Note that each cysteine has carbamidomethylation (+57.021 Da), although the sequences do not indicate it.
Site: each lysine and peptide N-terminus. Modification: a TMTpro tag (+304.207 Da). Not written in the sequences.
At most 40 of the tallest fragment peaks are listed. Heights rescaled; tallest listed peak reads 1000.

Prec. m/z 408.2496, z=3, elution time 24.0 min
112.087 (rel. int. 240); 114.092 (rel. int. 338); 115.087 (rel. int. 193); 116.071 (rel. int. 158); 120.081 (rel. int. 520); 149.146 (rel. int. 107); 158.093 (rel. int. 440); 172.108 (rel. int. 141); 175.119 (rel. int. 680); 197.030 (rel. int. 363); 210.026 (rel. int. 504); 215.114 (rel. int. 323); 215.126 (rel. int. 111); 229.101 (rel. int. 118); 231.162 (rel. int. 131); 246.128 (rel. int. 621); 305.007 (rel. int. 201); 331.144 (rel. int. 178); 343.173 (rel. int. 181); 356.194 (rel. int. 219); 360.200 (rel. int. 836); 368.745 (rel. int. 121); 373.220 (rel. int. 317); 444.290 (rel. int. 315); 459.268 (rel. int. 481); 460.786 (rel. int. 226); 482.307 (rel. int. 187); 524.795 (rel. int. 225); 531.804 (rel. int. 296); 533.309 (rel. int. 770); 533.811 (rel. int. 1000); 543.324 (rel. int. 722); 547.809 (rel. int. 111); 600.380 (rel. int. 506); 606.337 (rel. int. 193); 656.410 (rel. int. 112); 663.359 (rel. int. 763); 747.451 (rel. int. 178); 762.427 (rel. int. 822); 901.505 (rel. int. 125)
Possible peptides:
* RVGFVGAGR (0.99)
Calculated mass: 1221.7267 Da
Backbone bonds with an ion: 7 of 8
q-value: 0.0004
Source protein: Pyrroline-5-carboxylate reductase 3 (Pycr3, Q9DCC4)
Position in protein: 10-18
Species: Mus musculus
Precursor neutral mass: 1221.727 Da
Peak assignments:
112.087: R-NH3 immonium
120.081: F immonium
158.093: y(1)-NH3
175.119: y(1)
215.114: y(2)-NH3
231.162: b(1)++
343.173: y(4)-NH3
360.200: y(4)
459.268: y(5)
460.786: b(6)++
600.380: b(3)-NH3
606.337: y(6)
663.359: y(7)
747.451: b(4)-NH3
762.427: y(8)

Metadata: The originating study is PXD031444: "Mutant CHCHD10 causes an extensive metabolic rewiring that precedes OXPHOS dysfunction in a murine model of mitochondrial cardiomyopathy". Source organism: Mus musculus. Proteins were digested with trypsin. The instrument was Orbitrap Fusion Lumos, and the fragmentation method was HCD.